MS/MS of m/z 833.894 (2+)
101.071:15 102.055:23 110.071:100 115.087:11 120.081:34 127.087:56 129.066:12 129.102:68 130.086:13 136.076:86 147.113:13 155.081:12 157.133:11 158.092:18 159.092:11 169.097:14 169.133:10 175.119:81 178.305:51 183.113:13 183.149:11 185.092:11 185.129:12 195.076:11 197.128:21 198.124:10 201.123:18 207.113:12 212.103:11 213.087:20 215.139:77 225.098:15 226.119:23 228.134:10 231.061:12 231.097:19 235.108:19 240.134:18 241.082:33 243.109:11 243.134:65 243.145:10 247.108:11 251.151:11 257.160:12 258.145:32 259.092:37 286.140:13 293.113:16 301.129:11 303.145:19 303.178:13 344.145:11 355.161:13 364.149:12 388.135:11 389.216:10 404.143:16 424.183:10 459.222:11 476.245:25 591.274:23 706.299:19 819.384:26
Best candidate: LEEEYAILDDSNQK, firm, 99%
Chemical formula: C71H111N17O29; Bonds covered: 7 of 13; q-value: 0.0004; From protein: Myosin motor domain-containing protein (O3P69_018921, A0AAW0SHC1); Species: Scylla paramamosain; Precursor neutral mass: 1665.773 Da; Order not fixed by the main ion series: L1-E2, E3-I7, N12-Q13
Peak labels: 101.071 = imm(Q) | 102.055 = imm(E) | 129.102 = y1-H2O+ | 130.086 = y1-NH3+ | 136.076 = imm(Y) | 147.113 = y1+ | 215.139 = a2+ | 243.134 = b2+ | 257.160 = y2-H2O+ | 258.145 = y2-NH3+ | 344.145 = LDD internal | 364.149 = EYA internal | 388.135 = EEE internal | 389.216 = y3+ | 459.222 = y4-NH3+ | 476.245 = y4+ | 591.274 = y5+ | 706.299 = y6+ | 819.384 = y7+

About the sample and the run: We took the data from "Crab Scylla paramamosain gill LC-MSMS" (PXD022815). Species of origin: Scylla paramamosain. Digestion of the proteins employed trypsin. Setup: Orbitrap Fusion Lumos, HCD.